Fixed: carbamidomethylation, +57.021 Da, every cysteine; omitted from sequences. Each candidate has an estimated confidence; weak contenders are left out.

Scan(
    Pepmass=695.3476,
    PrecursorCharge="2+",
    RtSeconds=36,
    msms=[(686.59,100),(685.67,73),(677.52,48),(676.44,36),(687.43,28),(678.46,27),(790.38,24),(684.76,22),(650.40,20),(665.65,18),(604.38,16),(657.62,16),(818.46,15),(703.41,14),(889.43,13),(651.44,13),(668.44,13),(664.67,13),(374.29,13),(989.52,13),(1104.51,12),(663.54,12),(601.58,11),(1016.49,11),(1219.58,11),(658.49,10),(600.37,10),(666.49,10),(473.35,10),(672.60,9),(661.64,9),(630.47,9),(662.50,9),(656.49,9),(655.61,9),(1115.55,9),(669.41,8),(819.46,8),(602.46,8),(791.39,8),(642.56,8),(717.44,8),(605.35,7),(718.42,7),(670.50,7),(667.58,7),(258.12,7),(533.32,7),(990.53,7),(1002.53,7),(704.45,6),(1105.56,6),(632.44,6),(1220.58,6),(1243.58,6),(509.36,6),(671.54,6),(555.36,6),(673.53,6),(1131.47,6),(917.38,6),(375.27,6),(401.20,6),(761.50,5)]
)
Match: [Acetyl]-KDDGNTIMVVQK
ID confidence: 0.90
Theoretical neutral mass: 1388.6970 Da
Precursor error: -11.7 ppm
Intensity explained: 32%
Bond coverage: 10 of 11
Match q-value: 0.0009
Precursor neutral mass: 1388.681 Da
What each peak is:
374.29: y(3)
401.20: b(3)
473.35: y(4)
604.38: y(5)
605.35: y(5) iso1
686.59: parent-H2O++
717.44: y(6)
818.46: y(7)
819.46: y(7) iso1
889.43: a(8)
917.38: b(8)
989.52: y(9)
990.53: y(9) iso1
1016.49: b(9)
1104.51: y(10)
1105.56: y(10) iso1
1115.55: b(10)
1219.58: y(11)
1220.58: y(11) iso1
1243.58: b(11)

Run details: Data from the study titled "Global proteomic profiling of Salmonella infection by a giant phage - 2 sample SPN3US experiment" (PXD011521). Proteins were digested with trypsin. Instrument: LTQ Orbitrap Velos. Fragment masses are of low resolution, good to about 0.5 m/z.